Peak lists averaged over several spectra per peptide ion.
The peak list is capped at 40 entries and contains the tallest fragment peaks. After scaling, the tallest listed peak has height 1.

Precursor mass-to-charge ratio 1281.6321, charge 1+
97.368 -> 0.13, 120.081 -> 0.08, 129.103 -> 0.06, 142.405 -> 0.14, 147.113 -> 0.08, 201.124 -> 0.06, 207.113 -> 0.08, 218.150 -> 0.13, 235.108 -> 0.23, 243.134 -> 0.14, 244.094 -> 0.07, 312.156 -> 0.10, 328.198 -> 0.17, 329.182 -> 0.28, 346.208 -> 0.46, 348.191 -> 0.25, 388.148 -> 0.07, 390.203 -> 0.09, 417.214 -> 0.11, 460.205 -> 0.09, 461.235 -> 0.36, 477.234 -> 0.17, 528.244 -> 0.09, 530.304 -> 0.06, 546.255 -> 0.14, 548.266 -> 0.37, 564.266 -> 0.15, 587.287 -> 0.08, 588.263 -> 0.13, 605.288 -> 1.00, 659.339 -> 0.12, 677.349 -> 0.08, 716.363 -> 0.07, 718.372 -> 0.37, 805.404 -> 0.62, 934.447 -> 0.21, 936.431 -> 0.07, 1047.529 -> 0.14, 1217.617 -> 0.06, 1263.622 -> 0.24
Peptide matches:
1. SFLESLGSDQAK [secure, 99%]
Elemental formula: C55H88N14O21
Matched intensity: 82%
Protein: Chaperone protein HtpG (htpG, P0A6Z3)
Residues: 104-115
Stretches of unproven order: S1-F2
Peak assignments:
147.113  y1
218.150  y2
346.208  y3
461.235  y4
548.266  y5
605.288  y6
718.372  y7
805.404  y8
934.447  y9
1047.529  y10
235.108  b2
348.191  b3
477.234  b4
564.266  b5
677.349  b6
936.431  b9
129.103  y1-H2O
328.198  y3-H2O
588.263  y6-NH3
659.339  b6-H2O
716.363  b7-H2O
207.113  a2
1263.622  p-H2O
201.124  internal SL
243.134  internal LE
244.094  internal DQ
388.148  internal GSDQ
390.203  internal FLE
120.081  immonium F

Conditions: Species: Escherichia coli. Fragmentation = HCD.